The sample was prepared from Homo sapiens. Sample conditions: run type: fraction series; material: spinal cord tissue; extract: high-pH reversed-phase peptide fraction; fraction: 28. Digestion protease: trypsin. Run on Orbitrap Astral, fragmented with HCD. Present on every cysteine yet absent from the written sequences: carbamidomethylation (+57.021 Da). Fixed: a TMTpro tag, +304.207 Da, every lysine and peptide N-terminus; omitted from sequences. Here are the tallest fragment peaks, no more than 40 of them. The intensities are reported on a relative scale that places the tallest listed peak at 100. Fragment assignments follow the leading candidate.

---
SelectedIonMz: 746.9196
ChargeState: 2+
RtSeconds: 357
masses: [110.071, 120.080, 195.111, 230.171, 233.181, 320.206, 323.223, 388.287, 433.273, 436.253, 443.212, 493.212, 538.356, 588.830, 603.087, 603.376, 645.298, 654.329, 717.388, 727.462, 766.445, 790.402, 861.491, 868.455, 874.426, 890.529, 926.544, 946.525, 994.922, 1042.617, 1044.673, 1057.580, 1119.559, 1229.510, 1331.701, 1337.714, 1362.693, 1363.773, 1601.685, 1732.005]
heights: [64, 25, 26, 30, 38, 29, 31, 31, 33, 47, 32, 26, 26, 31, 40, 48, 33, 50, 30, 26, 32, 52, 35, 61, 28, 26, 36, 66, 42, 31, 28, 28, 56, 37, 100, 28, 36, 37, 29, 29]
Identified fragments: y2 (538.356) | y6 (926.544) | y7 (1057.580) | b1 (436.253) | b3 (654.329) | b5 (868.455)
Likeliest peptide: MMSLTSSK, probability 99%
Elemental formula: C51[13C]14H115N11[15N]4O19S2
Calculated mass: 1491.8286 Da
Share of listed intensity explained: 16%
Bonds covered: 5 of 7
Protein: Serine protease HTRA1 (HTRA1, Q92743)
Species: Homo sapiens
Precursor neutral mass: 1491.825 Da